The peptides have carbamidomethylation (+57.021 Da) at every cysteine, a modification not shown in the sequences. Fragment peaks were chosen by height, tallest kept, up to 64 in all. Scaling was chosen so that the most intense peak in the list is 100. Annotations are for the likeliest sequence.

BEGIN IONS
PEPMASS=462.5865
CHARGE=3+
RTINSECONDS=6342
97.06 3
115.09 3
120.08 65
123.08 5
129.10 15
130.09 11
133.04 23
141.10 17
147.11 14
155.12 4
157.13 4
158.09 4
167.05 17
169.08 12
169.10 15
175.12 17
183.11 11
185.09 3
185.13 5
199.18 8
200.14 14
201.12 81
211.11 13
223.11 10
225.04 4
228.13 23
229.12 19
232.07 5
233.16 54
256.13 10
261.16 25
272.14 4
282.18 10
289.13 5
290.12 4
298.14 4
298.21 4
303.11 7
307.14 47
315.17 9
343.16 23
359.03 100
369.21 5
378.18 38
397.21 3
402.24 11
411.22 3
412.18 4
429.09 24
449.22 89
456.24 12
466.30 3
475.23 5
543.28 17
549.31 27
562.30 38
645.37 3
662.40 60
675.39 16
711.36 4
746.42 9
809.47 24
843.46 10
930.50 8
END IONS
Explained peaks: 147.11 -> y1+, 307.14 -> y2+, 378.18 -> y3+, 449.22 -> y4+, 562.30 -> y5+, 675.39 -> y6+, 746.42 -> y7+, 843.46 -> y8+, 930.50 -> y9+, 229.12 -> b2+, 343.16 -> b3+, 456.24 -> b4+, 543.28 -> b5+, 711.36 -> b7+, 129.10 -> y1-H2O+, 130.09 -> y1-NH3+, 289.13 -> y2-H2O+, 290.12 -> y2-NH3+, 211.11 -> b2-H2O+, 201.12 -> a2+, 315.17 -> a3+, 141.10 -> internal PA-CO, 157.13 -> internal AL-CO, 169.10 -> internal PA, 185.09 -> internal SP, 185.13 -> internal AL, 200.14 -> internal LN-CO, 228.13 -> internal LN, 232.07 -> internal AC, 256.13 -> internal SPA, 282.18 -> internal PAL, 298.21 -> internal ALI, 303.11 -> internal AAC, 369.21 -> internal LSPA, 466.30 -> internal PALIA, 133.04 -> imm(C(cam))
Candidate sequences:
1) DLNLSPALIAACK (99%)
Modified residues: only the fixed ones | Intensity explained: 55% | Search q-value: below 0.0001 | Protein match: SDHC (MEDL_22697, A0A8S3RNN9) | Residues: 77-89 | Observed mass: 1384.738 Da

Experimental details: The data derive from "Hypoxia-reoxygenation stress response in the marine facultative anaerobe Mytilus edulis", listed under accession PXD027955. Organism: Mytilus edulis. Sample conditions: material: digestive gland mitochondria; extract: phosphoprotein enrichment; treatment: hypoxia-reoxygenation (10 min anoxia, 15 min reoxygenation). Digestion: trypsin. Instrument of acquisition: Q Exactive.